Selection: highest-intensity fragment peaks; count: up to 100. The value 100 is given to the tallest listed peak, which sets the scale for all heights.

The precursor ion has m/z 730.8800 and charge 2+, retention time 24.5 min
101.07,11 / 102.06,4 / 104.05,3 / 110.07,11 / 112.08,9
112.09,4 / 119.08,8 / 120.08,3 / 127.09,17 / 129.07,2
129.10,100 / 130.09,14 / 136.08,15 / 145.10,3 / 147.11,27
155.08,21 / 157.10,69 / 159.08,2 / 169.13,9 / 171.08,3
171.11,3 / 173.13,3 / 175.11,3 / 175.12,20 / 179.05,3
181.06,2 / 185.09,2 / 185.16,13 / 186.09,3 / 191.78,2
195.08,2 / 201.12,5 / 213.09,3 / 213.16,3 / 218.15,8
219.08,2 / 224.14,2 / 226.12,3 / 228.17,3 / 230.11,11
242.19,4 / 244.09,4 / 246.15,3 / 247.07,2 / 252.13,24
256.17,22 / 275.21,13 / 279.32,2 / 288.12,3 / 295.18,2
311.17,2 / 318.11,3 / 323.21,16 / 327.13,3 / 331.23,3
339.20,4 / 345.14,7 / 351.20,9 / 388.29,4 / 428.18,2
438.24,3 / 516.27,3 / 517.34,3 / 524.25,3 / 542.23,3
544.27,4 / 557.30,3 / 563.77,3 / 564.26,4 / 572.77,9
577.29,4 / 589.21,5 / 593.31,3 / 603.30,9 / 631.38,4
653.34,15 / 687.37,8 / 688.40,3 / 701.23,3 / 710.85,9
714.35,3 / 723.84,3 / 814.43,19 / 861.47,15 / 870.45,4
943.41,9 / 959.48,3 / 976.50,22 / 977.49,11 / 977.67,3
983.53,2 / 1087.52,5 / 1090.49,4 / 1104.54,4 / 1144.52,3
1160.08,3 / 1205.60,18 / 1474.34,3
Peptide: [Carbamyl]-LVTQDTENELKK
Assignment confidence: 0.99
Matched intensity: 50% | Bonds covered: 10 of 11 | Precursor neutral mass: 1459.745 Da | Residues the ladder does not order: T6-E7
What each peak is:
101.07: imm Q
102.06: imm E
129.10: a1
130.09: y1-NH3
147.11: y1
157.10: b1
173.13: internal VT-CO
201.12: internal VT
228.17: a2
230.11: internal TQ
242.19: internal LK
244.09: internal QD
256.17: b2
275.21: y2
327.13: internal TQD-H2O
339.20: b3-H2O
345.14: internal TQD
388.29: y3
517.34: y4
544.27: y9-NH3++
603.30: y10++
631.38: y5
861.47: y7
959.48: y8-NH3
976.50: y8
1087.52: y9-NH3
1104.54: y9
1205.60: y10

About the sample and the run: Organism: Homo sapiens. Conditions of this sample: material: lung tissue; clinical group: lung squamous cell carcinoma tumor; method: label-free LC-MS/MS, Q Exactive, basic reversed-phase fractionation; fraction: bRPLC fraction 01. Enzyme: trypsin. The data were collected using HCD fragmentation.